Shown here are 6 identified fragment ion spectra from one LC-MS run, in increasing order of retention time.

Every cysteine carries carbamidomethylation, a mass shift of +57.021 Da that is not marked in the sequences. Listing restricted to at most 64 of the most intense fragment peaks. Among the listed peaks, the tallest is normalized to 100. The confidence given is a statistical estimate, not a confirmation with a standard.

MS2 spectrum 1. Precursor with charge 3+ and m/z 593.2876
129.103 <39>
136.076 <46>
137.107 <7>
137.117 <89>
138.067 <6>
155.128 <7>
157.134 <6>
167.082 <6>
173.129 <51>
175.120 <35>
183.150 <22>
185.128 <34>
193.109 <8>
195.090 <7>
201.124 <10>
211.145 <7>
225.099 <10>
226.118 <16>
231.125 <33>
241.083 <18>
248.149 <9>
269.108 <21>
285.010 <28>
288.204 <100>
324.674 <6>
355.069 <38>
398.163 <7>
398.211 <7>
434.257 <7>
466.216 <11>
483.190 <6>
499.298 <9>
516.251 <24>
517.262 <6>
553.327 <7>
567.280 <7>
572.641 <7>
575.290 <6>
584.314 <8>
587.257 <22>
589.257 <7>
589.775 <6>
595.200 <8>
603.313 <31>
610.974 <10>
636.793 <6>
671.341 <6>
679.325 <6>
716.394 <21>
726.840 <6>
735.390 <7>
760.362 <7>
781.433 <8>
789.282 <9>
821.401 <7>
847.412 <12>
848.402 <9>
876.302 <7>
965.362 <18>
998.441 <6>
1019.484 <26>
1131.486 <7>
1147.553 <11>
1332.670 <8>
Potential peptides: {"HMKHPQGDMIAEDIR": "very strong"}
Chemical formula: C74H120N24O23S2; Mass error: +0.6 ppm; Cleavages seen: 8 of 14; Stretches of unproven order: H1-M2, K3-P5, G7-D8, A11-D13
Identified fragments: 175.120 [y1+] | 269.108 [b2+] | 288.204 [y2+] | 466.216 [b8++] | 516.251 [b4-H2O+] | 603.313 [y5+] | 716.394 [y6+] | 1019.484 [y9+] | 1147.553 [y10+]

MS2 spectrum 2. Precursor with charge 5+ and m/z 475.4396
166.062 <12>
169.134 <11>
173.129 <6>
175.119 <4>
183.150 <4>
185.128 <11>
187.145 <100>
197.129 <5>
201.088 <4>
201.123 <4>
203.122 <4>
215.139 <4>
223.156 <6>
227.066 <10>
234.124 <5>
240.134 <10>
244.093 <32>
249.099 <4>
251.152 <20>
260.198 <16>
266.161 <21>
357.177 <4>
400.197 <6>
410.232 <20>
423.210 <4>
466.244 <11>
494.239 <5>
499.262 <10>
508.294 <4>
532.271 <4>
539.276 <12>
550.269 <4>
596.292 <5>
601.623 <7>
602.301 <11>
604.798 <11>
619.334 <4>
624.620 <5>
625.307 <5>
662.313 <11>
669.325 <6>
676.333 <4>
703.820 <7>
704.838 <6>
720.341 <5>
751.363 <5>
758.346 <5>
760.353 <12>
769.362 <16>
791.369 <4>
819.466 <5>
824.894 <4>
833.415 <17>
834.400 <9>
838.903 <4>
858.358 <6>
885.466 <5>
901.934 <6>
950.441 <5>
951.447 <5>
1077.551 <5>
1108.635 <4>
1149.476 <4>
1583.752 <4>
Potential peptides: {"TIDQIHKEAEMEEHREHIK": "very strong"}
Chemical formula: C100H161N31O34S; Mass error: +3.1 ppm; Cleavages seen: 10 of 18; Stretches of unproven order: T1-I2, D3-I5, H14-H17, I18-K19
Identified fragments: 187.145 [a2+] | 197.129 [b2-H2O+] | 201.088 [int(EA)] | 215.139 [b2+] | 223.156 [int(IH-CO)] | 244.093 [int(DQ)] | 251.152 [int(IH)] | 260.198 [y2+] | 266.161 [int(HK)] | 357.177 [int(IDQ)] | 410.232 [y6++] | 423.210 [int(EHR)] | 466.244 [y7-NH3++] | 494.239 [int(DQIH)] | 508.294 [y4-H2O+] | 539.276 [y8++] | 596.292 [y9-NH3++] | 601.623 [y14+++] | 604.798 [y9++] | 669.325 [y10++] | 704.838 [y11++] | 720.341 [y17+++] | 760.353 [y12-H2O++] | 769.362 [y12++] | 819.466 [y6+] | 824.894 [y13-NH3++] | 833.415 [y13++] | 901.934 [y14++] | 1077.551 [y8+]

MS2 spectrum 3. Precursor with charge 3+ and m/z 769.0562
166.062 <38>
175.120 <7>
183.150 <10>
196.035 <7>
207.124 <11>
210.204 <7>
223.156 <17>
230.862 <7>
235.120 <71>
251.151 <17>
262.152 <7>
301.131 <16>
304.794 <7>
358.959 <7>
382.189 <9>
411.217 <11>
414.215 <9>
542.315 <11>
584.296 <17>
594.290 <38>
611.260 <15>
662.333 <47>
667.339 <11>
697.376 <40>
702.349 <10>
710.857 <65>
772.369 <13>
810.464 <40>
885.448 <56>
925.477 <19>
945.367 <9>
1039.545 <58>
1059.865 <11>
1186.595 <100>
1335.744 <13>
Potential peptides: {"KYHIDLDPHFNDILGQHSR": "very strong"}
Chemical formula: C103H153N31O30; Mass error: +3.0 ppm; Cleavages seen: 11 of 18; Stretches of unproven order: K1-I4, D5-D7, G15-H17
Identified fragments: 175.120 [y1+] | 207.124 [int(PH-CO)] | 223.156 [int(HI-CO)] | 235.120 [int(PH)] | 251.151 [int(HI)] | 262.152 [y2+] | 301.131 [int(YH)] | 382.189 [y3-NH3+] | 411.217 [b3-H2O+] | 414.215 [int(YHI)] | 542.315 [b4+] | 584.296 [y5+] | 611.260 [int(PHFND)] | 662.333 [y11++] | 697.376 [y6+] | 702.349 [y12-NH3++] | 710.857 [y12++] | 810.464 [y7+] | 885.448 [b7+] | 925.477 [y8+] | 1039.545 [y9+] | 1186.595 [y10+]

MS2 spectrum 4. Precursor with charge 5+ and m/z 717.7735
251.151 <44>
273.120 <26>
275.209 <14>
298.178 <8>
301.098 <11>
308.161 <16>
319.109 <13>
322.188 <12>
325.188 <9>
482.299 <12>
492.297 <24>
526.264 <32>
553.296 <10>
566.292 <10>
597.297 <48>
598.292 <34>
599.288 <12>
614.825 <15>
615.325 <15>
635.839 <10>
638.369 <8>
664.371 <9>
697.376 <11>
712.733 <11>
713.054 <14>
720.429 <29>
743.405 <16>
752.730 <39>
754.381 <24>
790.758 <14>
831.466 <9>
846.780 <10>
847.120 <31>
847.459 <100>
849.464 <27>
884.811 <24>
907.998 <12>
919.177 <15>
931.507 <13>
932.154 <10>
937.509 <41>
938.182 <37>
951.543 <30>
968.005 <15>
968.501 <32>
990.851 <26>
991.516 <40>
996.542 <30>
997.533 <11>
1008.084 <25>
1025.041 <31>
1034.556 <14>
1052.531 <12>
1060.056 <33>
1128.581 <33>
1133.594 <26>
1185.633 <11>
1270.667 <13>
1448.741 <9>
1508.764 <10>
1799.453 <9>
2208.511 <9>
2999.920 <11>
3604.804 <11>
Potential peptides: {"QTISNACGTIGLIHAIANNKDKMHFESGSTLKK": "strong"}
Chemical formula: C153H254N46O49S2; Mass error: +2.0 ppm; Cleavages seen: 14 of 32; Stretches of unproven order: Q1-S4, N5-A6, G8-T9, G11-I13, A15-I16, A17-K20, D21-M23, S27-L31
Identified fragments: 251.151 [int(IH)] | 273.120 [int(SNA)] | 275.209 [y2+] | 301.098 [int(CGT-H2O)] | 319.109 [int(CGT)] | 322.188 [int(IHA)] | 325.188 [b3-H2O+] | 526.264 [b5-H2O+] | 597.297 [b6-H2O+] | 598.292 [b6-NH3+] | 720.429 [y7+] | 752.730 [y20+++] | 754.381 [y13++] | 831.466 [y8-H2O+] | 847.120 [y23+++] | 849.464 [y8+] | 884.811 [y24+++] | 937.509 [y26+++] | 968.005 [y17++] | 968.501 [y17++ M+1] | 990.851 [y27+++] | 996.542 [y9+] | 1052.531 [y29+++] | 1060.056 [y19++] | 1128.581 [y20++] | 1133.594 [y10+] | 1448.741 [b14-H2O+]

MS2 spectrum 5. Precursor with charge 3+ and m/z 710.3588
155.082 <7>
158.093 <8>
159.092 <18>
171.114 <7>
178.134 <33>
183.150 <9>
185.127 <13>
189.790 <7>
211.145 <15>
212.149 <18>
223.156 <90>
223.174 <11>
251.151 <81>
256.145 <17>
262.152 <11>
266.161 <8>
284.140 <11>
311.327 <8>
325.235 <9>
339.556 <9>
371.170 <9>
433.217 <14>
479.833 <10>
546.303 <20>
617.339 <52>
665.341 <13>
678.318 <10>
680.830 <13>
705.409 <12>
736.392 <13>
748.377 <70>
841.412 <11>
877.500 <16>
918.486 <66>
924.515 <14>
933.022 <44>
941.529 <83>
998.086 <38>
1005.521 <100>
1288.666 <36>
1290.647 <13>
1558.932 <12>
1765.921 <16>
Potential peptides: {"HKSSLNSSPWSGLMALGNSR": "strong"}
Chemical formula: C90H145N29O29S; Mass error: +2.9 ppm; Cleavages seen: 9 of 19; Stretches of unproven order: H1-K2, S3-S8, P9-W10, G12-L13, G17-N18, S19-R20
Identified fragments: 158.093 [y1-NH3+] | 159.092 [W immonium] | 262.152 [y2+] | 266.161 [b2+] | 371.170 [int(SPW)] | 433.217 [y4+] | 546.303 [y5+] | 617.339 [y6+] | 748.377 [y7+] | 841.412 [b8+] | 918.486 [y9+] | 1005.521 [y10+] | 1288.666 [y12+]

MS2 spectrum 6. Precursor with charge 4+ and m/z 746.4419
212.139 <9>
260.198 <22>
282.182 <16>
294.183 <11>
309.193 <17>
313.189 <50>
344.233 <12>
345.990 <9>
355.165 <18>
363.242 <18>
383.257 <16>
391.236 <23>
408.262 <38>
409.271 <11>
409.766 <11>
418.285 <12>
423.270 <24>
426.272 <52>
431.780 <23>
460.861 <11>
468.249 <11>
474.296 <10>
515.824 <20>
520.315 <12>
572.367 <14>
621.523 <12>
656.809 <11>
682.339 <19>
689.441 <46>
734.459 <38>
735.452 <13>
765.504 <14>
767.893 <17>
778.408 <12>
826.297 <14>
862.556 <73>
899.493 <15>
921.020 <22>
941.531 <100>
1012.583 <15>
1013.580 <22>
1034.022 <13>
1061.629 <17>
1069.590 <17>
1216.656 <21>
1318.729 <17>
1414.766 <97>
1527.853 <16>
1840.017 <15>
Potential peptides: {"KSKKPPPVPALPSKLPTFGAPEQLVDLK": "strong"}
Chemical formula: C140H232N34O37; Mass error: +2.3 ppm; Cleavages seen: 12 of 27; Stretches of unproven order: K1-K3, K4-V8, P9-A10, P12-K14, P16-T17, P21-L24, V25-D26, L27-K28
Identified fragments: 260.198 [y2+] | 282.182 [int(PAL)] | 294.183 [int(PPV)] | 313.189 [int(PSK)] | 344.233 [b3+] | 355.165 [int(PEQ)] | 391.236 [int(PPPV)] | 423.270 [b8-NH3++] | 426.272 [int(LPSK)] | 431.780 [b8++] | 468.249 [int(PEQL)] | 474.296 [y4+] | 515.824 [b10++] | 572.367 [b11++] | 682.339 [int(PEQLVD)] | 862.556 [b8+] | 941.531 [y8+] | 1012.583 [y9+] | 1061.629 [b21-NH3++] | 1069.590 [y10+] | 1216.656 [y11+] | 1414.766 [y13+] | 1527.853 [y14+] | 1840.017 [y17+]

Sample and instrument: Sampled organism(s): Homo sapiens. Conditions of this sample: material: cultured colon cancer cells; method: Q Exactive LC-MS/MS. Enzyme used for proteolysis: trypsin. Fragmentation: HCD.